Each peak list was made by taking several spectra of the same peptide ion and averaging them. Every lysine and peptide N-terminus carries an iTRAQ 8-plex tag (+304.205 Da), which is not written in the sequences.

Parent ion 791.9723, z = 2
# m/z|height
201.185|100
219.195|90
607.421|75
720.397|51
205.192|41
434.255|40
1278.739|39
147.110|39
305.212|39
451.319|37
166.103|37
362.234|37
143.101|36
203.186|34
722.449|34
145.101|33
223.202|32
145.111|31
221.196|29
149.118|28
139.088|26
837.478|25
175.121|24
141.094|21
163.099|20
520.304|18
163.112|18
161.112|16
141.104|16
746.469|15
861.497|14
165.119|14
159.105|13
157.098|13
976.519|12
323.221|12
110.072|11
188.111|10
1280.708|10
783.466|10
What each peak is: 175.121 [y1] | 305.212 [cleaved tag] | 362.234 [b1] | 520.304 [b3] | 607.421 [y2] | 722.449 [y3] | 746.469 [b5] | 783.466 [p-NH3(2+)] | 837.478 [y4] | 861.497 [b6] | 976.519 [b7]
Match: GSALIN[Deamidated]DKR, probability 0.99
PTMs: deamidation on N6
Calculated monoisotopic mass: 1581.9300 Da
Backbone bonds with an ion: 6 of 8
Source protein: Aspartate aminotransferase (aspC, P00509)
Residues: 86-94
Protein's organism: Escherichia coli

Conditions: Taxonomy: Escherichia coli. For these spectra the fragmentation method was HCD.